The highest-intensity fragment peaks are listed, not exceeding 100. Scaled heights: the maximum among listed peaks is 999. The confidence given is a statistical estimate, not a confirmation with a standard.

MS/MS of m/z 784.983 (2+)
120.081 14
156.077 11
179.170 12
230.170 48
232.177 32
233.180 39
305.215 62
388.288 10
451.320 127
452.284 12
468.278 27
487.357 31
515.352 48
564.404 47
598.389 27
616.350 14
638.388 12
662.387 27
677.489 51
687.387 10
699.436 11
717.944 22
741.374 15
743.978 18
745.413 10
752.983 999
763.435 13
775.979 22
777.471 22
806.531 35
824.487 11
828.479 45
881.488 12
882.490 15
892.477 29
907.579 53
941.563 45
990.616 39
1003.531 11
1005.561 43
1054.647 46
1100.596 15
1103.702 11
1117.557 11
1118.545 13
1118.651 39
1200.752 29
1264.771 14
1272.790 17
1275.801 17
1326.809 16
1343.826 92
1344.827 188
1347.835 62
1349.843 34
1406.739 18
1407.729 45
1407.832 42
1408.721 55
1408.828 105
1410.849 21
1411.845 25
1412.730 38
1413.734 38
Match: (+304.21)-PLM(+15.99)TELLK(+304.21) [99%]
PTMs: a TMTpro tag on the N-terminus, oxidation on M3 and a TMTpro tag on K8
Monoisotopic mass: 1567.9504 Da
Explained intensity: 59%
Precursor neutral mass: 1567.951 Da
Matched peaks: tag ion = 305.215, y1 = 451.320, a2 = 487.357, b2 = 515.352, y2 = 564.404, b3-CH4SO = 598.389, b3 = 662.387, y3 = 677.489, b4-CH4SO = 699.436, precursor-CH4SO++ = 752.983, b4 = 763.435, precursor-H2O++ = 775.979, y4 = 806.531, b5-CH4SO = 828.479, b5 = 892.477, y5 = 907.579, b6-CH4SO = 941.563, y6-CH4SO = 990.616, b6 = 1005.561, b7-CH4SO = 1054.647, y7-CH4SO = 1103.702, b7 = 1118.651

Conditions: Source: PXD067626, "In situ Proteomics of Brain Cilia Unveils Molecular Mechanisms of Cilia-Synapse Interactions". Biological source: Mus musculus. Recorded for this sample: extract: streptavidin-enriched biotinylated proteins; fraction: fraction 9. The protease used was trypsin. Precursor fragmentation: HCD.